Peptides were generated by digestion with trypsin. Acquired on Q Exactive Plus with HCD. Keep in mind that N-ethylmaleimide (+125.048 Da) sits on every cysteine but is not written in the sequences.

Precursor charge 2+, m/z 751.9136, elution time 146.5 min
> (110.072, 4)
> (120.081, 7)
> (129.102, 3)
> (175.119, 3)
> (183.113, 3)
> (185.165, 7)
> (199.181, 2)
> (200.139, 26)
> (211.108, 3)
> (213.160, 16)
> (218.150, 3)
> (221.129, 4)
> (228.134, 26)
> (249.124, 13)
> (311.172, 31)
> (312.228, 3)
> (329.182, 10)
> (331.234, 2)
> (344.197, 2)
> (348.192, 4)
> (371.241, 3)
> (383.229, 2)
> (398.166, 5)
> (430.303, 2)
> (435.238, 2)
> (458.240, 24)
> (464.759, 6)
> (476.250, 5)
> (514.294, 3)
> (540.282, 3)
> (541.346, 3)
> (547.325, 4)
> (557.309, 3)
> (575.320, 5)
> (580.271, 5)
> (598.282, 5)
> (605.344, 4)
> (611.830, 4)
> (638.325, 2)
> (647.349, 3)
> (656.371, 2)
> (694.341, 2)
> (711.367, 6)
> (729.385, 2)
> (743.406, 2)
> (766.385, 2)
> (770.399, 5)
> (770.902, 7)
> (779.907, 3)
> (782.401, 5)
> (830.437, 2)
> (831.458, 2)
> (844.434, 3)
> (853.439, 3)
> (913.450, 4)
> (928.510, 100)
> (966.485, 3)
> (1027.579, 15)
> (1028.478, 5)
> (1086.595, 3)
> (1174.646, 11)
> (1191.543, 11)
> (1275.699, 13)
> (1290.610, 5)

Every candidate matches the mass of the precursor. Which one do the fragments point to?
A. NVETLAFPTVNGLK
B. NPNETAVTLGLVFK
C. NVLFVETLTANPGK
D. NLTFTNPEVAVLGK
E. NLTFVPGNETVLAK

The peptide is NLTFVPGNETVLAK (E). For the b and y ions, the match counts are 0 for A, 0 for B, 0 for C, 7 for D and 14 for E.

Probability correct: 99%
Peak labels: 928.510 y9, 311.172 b3-H2O, 200.139 a2, 228.134 b2, 458.240 b4-H2O, 1027.579 y10, 249.124 TF internal, 1275.699 y12, 1174.646 y11, 329.182 b3, 120.081 imm. F, 464.759 y9 2+, 476.250 b4, 575.320 b5, 398.166 PGNE internal, 598.282 PGNETV internal, 547.325 a5, 348.192 TFV internal, 221.129 TF-CO internal, 211.108 b2-NH3, 514.294 y10 2+, 557.309 b5-H2O, 129.102 y1-H2O, 218.150 y2, 344.197 FVP internal, 831.458 y8, 743.406 p-NH3 2+, 430.303 y4, 331.234 y3
Likely co-fragmented peptide: VLVYDFQYNSVR/2 at m/z 751.88, with 175.119 y1, 213.160 b2, 312.228 b3, 638.325 y5, 766.385 y6, 913.450 y7, 1028.478 y8, 1191.543 y9, 1290.610 y10